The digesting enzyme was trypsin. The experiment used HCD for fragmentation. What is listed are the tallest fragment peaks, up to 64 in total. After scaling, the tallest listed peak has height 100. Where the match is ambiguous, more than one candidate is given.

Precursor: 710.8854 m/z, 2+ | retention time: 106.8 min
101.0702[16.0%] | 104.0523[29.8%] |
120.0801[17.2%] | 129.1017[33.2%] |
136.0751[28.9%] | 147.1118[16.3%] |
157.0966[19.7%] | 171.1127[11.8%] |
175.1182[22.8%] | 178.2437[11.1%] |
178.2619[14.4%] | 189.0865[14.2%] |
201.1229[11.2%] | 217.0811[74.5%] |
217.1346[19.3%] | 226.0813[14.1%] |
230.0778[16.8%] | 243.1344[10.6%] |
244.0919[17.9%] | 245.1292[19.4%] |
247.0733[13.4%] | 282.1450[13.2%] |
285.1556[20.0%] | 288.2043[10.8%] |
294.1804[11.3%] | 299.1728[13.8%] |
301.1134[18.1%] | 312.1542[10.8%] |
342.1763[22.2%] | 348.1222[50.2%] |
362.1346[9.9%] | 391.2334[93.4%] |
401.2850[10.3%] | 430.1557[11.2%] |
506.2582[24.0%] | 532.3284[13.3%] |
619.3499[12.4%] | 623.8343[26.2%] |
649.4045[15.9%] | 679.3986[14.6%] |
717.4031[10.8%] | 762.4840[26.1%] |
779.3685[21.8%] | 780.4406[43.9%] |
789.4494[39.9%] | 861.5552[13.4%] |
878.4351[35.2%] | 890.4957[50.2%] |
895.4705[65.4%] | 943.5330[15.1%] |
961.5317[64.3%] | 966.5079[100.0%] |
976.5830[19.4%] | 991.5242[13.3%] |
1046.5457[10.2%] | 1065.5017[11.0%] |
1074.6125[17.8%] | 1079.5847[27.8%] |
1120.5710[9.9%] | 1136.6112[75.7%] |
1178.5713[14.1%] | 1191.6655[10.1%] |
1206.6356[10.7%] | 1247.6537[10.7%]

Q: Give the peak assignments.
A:
immonium Q 101.0702
immonium M 104.0523
immonium F 120.0801
a2 129.1017
b2 157.0966
y1 175.1182
b3 285.1556
y2 288.2043
internal QGL 299.1728
b4 342.1763
y3 401.2850
y4 532.3284
y11-H2O^2 623.8343
y5 679.3986
y6 780.4406
y7-NH3 878.4351
y7 895.4705
y8 966.5079
y9 1079.5847
y10 1136.6112
y11-NH3 1247.6537

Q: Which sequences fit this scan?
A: GVQGLADTFMLLR
Estimated confidence: 99%